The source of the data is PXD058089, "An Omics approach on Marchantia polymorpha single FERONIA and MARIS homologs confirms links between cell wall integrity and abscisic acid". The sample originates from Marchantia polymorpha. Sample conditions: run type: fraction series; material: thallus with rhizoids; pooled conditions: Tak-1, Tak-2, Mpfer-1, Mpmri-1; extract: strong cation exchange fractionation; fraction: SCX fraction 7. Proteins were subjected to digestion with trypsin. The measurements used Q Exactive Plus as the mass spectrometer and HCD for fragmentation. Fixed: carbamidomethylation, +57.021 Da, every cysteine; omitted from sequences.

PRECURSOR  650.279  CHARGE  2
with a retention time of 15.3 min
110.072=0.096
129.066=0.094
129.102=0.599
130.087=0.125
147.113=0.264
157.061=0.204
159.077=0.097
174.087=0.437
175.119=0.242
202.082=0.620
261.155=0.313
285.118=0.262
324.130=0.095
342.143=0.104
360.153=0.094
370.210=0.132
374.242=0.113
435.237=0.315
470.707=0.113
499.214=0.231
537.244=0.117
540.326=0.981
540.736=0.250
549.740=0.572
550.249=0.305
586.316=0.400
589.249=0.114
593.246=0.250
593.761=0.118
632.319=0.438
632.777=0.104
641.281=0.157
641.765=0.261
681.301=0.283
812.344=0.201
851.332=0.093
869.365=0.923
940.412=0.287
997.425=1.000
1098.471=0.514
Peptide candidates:
1) NSTGAGMMDCKK (confidence 99%)
PTMs: only the fixed ones; Chemical formula: C49H86N16O19S3; Calculated monoisotopic mass: 1298.5417 Da; Share of listed intensity explained: 64%; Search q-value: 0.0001; Taxon: Marchantia polymorpha; Measured neutral mass: 1298.543 Da
Peak assignments:
- 129.066: internal GA
- 129.102: y1-H2O
- 130.087: y1-NH3
- 147.113: y1
- 159.077: internal TG
- 174.087: a2
- 202.082: b2
- 285.118: b3-H2O
- 342.143: b4-H2O
- 360.153: b4
- 435.237: y3
- 470.707: y8++
- 499.214: y9++
- 540.736: y10-H2O++
- 549.740: y10++
- 641.765: precursor-NH3++
- 681.301: y5
- 812.344: y6
- 869.365: y7
- 940.412: y8
- 997.425: y9
- 1098.471: y10